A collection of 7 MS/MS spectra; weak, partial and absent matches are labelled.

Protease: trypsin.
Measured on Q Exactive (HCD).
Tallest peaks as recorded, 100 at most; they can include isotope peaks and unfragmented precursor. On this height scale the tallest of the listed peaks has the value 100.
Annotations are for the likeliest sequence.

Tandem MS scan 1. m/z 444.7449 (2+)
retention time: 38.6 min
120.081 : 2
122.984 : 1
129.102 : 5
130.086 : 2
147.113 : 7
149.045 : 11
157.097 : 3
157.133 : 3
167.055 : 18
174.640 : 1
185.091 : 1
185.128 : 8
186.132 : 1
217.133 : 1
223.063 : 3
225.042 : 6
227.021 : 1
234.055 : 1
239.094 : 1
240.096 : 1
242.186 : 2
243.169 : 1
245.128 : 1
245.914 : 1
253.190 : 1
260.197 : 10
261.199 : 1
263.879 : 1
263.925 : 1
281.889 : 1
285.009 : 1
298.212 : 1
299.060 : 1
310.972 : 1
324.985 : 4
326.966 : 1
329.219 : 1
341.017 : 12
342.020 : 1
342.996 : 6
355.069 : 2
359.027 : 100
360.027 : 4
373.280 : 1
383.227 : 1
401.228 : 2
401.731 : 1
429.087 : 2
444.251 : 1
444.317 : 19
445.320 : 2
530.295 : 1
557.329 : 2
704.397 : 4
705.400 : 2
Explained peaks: none
Suggested sequence: none found

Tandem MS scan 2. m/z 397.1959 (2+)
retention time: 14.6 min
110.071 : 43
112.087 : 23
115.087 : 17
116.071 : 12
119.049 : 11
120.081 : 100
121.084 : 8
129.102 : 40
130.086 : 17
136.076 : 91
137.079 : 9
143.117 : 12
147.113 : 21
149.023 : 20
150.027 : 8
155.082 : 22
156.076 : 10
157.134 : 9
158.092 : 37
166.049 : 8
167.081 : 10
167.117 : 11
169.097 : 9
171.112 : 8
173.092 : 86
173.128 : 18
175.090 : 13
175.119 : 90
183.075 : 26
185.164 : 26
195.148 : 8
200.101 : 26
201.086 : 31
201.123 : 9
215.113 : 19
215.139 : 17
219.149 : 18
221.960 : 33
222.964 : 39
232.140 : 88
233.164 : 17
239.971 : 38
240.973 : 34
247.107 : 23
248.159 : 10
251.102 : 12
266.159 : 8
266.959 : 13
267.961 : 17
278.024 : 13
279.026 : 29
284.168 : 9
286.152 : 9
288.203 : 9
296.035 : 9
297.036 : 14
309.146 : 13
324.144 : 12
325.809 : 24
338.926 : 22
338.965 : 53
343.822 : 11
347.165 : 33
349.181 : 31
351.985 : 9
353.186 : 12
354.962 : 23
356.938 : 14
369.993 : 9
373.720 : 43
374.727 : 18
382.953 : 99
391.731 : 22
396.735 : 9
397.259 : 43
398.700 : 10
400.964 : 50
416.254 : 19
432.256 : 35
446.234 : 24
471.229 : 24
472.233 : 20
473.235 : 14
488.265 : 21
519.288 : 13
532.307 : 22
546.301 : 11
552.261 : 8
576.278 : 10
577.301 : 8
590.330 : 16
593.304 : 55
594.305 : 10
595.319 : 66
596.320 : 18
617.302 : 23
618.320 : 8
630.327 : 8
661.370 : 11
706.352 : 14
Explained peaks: 175.119 -> y_1 +R, 232.140 -> y_2 +G, 347.165 -> y_3 +D, 446.234 -> y_4 +V, 593.304 -> y_5 +F, 201.086 -> b_2 +AE, 158.092 -> y_1-NH3, 215.113 -> y_2-NH3, 576.278 -> y_5-NH3, 183.075 -> b_2-H2O, 173.092 -> a_2, 112.087 -> imm(R-NH3), 120.081 -> imm(F), 121.084 -> imm(F) isotope, 594.305 -> y_5 isotope
Suggested sequence: AEFVDGR [70%]; or none of these [30%]

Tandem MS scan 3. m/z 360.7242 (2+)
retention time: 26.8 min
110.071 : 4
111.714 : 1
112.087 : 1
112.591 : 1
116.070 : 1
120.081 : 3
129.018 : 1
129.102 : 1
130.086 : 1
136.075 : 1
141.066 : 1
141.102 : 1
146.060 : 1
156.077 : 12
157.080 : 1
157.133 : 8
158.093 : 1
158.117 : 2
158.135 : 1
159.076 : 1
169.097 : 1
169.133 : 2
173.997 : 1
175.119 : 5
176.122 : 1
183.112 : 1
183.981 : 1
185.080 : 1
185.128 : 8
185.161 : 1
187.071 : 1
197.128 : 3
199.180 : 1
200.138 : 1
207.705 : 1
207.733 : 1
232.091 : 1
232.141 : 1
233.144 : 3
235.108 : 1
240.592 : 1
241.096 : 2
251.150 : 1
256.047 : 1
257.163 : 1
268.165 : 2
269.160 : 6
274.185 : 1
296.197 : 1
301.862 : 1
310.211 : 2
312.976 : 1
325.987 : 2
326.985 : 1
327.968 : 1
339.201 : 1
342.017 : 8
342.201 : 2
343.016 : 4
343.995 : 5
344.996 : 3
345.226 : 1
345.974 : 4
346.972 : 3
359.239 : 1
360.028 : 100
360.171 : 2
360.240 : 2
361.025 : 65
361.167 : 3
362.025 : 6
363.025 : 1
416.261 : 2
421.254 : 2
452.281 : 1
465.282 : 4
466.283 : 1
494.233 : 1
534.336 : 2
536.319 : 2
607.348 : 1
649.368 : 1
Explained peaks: none
Suggested sequence: no reliable match

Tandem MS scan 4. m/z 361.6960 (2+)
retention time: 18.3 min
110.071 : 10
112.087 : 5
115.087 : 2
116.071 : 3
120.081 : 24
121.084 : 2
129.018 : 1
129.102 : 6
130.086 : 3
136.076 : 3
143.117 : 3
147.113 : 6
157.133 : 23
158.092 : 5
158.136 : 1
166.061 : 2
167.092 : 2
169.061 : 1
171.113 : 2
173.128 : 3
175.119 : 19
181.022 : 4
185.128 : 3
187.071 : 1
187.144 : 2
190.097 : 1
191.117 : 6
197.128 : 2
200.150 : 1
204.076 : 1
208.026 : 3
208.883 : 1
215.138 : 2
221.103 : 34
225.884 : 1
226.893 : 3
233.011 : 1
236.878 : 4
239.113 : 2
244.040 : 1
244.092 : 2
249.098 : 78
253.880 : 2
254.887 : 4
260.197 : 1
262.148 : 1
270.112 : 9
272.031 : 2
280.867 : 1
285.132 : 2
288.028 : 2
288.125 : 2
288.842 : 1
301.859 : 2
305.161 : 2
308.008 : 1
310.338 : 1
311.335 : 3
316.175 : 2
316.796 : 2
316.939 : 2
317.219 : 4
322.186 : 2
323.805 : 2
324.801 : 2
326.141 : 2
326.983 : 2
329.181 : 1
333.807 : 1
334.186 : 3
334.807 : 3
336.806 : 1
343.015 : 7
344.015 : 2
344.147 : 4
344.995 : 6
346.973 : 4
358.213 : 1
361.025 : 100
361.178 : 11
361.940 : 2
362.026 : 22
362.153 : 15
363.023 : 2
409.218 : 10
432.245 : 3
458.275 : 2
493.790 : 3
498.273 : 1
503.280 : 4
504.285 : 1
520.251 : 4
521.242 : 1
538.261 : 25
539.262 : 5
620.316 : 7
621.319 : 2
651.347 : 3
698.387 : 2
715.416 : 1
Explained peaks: none
Suggested sequence: no confident match

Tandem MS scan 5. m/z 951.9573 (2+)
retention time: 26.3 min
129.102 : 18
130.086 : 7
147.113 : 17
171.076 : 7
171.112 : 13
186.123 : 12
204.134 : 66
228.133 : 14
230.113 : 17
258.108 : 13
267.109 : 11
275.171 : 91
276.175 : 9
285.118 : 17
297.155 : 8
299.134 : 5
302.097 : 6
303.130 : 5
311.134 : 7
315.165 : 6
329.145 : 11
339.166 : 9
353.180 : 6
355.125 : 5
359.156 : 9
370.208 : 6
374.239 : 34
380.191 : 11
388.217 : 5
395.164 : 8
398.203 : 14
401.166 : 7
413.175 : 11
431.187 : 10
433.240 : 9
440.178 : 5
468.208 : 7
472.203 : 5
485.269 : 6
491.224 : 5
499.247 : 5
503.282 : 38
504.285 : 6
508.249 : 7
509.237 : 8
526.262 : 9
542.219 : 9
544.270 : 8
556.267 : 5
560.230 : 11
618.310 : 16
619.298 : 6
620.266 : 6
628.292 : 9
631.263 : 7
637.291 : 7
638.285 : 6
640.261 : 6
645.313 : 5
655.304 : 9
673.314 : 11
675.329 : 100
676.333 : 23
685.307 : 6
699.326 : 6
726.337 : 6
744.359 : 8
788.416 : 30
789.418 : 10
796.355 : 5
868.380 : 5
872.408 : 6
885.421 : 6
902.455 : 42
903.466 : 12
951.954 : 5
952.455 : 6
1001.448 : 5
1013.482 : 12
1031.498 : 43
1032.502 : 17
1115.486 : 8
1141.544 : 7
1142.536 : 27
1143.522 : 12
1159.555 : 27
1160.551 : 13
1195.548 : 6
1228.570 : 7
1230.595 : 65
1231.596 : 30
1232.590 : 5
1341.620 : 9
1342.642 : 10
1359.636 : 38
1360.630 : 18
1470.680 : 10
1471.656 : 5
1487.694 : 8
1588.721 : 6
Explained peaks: none
Suggested sequence: unidentified

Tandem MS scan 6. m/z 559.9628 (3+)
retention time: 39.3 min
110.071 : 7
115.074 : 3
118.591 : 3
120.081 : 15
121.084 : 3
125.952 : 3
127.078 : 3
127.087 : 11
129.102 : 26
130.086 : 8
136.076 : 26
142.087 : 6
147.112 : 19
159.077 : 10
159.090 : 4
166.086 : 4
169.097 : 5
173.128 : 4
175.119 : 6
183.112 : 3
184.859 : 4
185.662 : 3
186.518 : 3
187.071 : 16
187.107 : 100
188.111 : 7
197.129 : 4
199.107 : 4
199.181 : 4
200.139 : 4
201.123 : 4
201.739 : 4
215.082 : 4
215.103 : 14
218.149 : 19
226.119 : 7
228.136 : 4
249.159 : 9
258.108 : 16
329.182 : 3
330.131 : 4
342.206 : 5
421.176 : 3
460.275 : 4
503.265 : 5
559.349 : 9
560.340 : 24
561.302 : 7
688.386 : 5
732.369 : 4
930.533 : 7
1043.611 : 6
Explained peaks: 147.112 -> y_1 +K, 218.149 -> y_2 +A, 460.275 -> y_4 +LE, 688.386 -> y_6 +VE, 930.533 -> y_8 +NK, 1043.611 -> y_9 +L, 215.103 -> b_2 +DV, 330.131 -> b_3 +D, 129.102 -> y_1-H2O, 130.086 -> y_1-NH3, 200.139 -> y_2-H2O, 201.123 -> y_2-NH3, 329.182 -> y_3-H2O, 187.107 -> a_2, 159.077 -> DA-CO internal, 187.071 -> DA internal, 228.136 -> LN internal, 258.108 -> DAA internal, 136.076 -> imm(Y), 188.111 -> a_2 isotope
Suggested sequence: DVDAAYLNKVELEAK [98%]

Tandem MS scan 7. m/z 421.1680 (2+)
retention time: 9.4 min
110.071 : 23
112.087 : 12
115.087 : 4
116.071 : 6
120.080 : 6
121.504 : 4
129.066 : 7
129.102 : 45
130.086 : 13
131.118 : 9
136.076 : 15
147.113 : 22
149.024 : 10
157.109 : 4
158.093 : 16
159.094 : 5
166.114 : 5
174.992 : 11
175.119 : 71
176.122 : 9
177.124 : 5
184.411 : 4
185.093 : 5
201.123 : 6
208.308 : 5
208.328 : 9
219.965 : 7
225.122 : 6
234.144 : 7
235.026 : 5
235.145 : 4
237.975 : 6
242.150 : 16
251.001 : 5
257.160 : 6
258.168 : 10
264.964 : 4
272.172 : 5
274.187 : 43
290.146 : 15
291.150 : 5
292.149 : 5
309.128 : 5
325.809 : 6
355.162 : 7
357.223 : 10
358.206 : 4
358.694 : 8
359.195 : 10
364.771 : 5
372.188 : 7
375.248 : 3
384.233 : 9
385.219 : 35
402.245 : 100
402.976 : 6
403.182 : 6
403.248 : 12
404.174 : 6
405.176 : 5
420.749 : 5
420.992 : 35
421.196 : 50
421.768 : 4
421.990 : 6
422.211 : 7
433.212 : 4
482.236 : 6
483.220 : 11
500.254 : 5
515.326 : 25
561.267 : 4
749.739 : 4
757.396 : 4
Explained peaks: none
Suggested sequence: not identified